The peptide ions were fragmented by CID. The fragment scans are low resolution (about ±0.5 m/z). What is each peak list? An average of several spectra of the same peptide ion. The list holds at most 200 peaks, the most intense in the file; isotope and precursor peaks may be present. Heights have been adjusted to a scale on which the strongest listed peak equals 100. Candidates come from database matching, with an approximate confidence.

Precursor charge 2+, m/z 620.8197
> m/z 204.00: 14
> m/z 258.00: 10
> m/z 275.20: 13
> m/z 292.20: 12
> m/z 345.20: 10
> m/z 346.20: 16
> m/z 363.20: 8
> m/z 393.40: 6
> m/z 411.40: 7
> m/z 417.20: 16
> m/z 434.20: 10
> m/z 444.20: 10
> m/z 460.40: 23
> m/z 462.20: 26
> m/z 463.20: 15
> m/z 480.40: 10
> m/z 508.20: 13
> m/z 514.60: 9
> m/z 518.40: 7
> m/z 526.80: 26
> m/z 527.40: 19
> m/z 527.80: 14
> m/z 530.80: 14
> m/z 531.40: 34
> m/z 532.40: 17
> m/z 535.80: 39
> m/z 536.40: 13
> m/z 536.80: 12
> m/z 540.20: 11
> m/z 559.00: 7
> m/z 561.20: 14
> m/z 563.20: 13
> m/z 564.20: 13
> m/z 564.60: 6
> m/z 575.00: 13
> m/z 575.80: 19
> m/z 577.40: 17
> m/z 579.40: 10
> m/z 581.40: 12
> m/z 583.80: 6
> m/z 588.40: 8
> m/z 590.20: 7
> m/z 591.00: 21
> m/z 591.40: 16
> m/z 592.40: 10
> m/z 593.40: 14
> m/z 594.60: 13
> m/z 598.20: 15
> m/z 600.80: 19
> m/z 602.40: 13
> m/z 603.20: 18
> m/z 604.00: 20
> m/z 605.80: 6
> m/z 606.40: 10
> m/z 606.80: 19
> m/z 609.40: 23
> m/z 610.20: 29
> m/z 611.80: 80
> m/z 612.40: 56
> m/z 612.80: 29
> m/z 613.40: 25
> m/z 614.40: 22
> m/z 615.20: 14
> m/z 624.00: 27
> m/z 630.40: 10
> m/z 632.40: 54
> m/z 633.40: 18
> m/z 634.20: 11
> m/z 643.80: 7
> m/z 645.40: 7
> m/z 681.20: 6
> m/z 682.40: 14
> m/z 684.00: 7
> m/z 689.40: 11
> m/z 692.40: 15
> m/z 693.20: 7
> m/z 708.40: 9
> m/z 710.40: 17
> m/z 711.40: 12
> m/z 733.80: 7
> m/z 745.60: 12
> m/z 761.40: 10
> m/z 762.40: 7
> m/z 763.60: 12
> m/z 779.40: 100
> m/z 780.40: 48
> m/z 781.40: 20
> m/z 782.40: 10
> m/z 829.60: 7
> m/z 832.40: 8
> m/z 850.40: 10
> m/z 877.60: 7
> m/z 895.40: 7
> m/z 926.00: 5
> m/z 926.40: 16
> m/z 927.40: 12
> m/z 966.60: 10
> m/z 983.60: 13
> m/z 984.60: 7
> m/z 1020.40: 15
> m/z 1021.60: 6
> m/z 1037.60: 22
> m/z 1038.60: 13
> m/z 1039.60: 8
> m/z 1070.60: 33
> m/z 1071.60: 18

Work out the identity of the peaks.
- 275.20: y(3) +AGK
- 346.20: y(4) +A
- 460.40: y(5) +N
- 531.40: y(6) +A
- 632.40: y(7) +T
- 779.40: y(8) +F
- 983.60: y(10) +GF
- 1070.60: y(11) +S
- 535.80: y(11)++
- 462.20: b(5)
- 609.40: b(6) +F
- 710.40: b(7) +T
- 895.40: b(9) +AN
- 966.60: b(10) +A
- 1037.60: b(11) +A
- 444.20: b(5)-H2O
- 591.40: b(6)-H2O
- 692.40: b(7)-H2O
- 877.60: b(9)-H2O
- 611.80: precursor-H2O++
- 633.40: y(7) isotope
- 780.40: y(8) isotope
- 984.60: y(10) isotope
- 1038.60: b(11) isotope
- 1071.60: y(11) isotope

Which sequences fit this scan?
AVSGFFTANAAGK (almost certain, 99%)

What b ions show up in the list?
b5, b6, b7, b9, b10 and b11.